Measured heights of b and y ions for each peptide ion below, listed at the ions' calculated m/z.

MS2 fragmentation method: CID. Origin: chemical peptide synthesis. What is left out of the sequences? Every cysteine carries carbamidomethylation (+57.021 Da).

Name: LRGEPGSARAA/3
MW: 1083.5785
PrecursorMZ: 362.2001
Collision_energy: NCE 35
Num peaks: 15
228.632 172 b4++
238.135 172 y5++
270.192 69 b2
277.158 241 b5++
305.669 344 b6++
315.172 276 y7++
317.193 103 y3
349.185 482 b7++
384.704 69 b8++
388.230 310 y4
456.257 999 b4
475.262 241 y5
498.273 69 b10++
532.284 69 y6
610.331 103 b6

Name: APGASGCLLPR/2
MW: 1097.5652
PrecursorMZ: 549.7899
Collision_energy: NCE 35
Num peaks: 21
169.097 10 b2
175.119 30 y1
226.119 80 b3
272.172 240 y2
297.156 70 b4
384.188 50 b5
385.256 110 y3
401.716 20 y7++
437.234 20 y8++
441.209 20 b6
465.745 10 y9++
498.340 60 y4
514.271 999 y10++
601.240 10 b7
658.370 60 y5
714.324 40 b8
715.392 230 y6
802.424 380 y7
827.408 160 b9
873.461 60 y8
930.483 260 y9

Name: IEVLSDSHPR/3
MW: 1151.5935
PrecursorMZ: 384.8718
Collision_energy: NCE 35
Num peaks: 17
175.119 61 y1
243.134 305 b2
248.635 122 y4++
272.172 61 y2
306.148 24 y5++
342.202 73 b3
349.664 85 y6++
406.206 195 y7++
409.231 12 y3
441.222 12 b8++
455.741 999 y8++
489.748 24 b9++
520.262 256 y9++
542.318 12 b5
611.290 24 y5
657.345 24 b6
698.322 49 y6

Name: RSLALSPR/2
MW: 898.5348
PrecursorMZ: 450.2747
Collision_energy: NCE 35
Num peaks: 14
175.119 220 y1
236.648 10 y4++
244.140 40 b2
272.172 160 y2
357.224 50 b3
359.204 90 y3
428.262 130 b4
472.288 120 y4
541.346 370 b5
543.325 190 y5
628.378 999 b6
656.409 330 y6
725.430 240 b7
743.441 889 y7

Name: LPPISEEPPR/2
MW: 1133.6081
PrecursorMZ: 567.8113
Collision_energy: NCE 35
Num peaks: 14
211.144 140 b2
308.197 30 b3
369.224 140 y3
421.281 50 b4
462.743 330 y8++
498.267 50 y4
508.313 30 b5
511.269 969 y9++
627.310 50 y5
637.356 40 b6
714.342 160 y6
766.398 130 b7
827.426 30 y7
924.479 999 y8

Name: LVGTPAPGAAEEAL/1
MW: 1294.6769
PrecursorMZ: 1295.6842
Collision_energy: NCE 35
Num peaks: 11
757.373 999 y8
764.430 30 b9
828.410 40 y9
835.467 40 b10
925.463 859 y10
964.510 60 b11
1026.510 120 y11
1083.532 470 y12
1093.552 150 b12
1164.589 250 b13
1182.600 30 y13